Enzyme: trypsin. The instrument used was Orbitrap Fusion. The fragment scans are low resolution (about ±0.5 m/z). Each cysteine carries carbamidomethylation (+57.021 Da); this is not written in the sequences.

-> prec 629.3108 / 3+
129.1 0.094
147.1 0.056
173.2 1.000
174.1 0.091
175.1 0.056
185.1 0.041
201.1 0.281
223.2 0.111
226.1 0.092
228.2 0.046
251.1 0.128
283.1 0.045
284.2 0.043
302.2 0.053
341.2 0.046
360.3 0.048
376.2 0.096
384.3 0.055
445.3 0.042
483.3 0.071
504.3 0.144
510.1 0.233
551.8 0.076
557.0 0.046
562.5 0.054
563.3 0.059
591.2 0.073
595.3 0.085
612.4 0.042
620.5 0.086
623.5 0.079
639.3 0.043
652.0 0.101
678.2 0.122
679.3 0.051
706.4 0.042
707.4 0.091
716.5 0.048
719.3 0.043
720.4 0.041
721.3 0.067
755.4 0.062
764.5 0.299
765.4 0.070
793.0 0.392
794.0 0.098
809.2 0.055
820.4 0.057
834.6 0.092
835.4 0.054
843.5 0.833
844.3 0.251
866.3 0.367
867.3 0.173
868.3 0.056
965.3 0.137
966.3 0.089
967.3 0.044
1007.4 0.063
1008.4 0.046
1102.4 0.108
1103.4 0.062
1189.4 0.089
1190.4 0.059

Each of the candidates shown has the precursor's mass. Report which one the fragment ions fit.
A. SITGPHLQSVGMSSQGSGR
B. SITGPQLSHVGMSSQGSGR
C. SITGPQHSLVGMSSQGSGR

Chosen: B (SITGPQLSHVGMSSQGSGR). Matched fragment ions of the b and y series: 17 for A, 20 for B and 17 for C.

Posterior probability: 0.99
Annotation:
173.2  a(2)
843.5  y(17)(2+)
793.0  y(16)(2+)
866.3  y(9)
764.5  y(15)(2+)
201.1  b(2)
510.1  y(15)(3+)
867.3  y(9) isotope
504.3  y(5)
965.3  y(10)
678.2  y(7)
1102.4  y(11)
652.0  y(13)(2+)
376.2  y(4)
834.6  y(17)-18(2+)
966.3  y(10) isotope
1189.4  y(12)
595.3  y(12)(2+)
551.8  y(11)(2+)
591.2  y(6)
483.3  y(10)(2+)
1103.4  y(11) isotope
1190.4  y(12) isotope
809.2  y(8)
341.2  b(4)-18
639.3  b(13)-18(2+)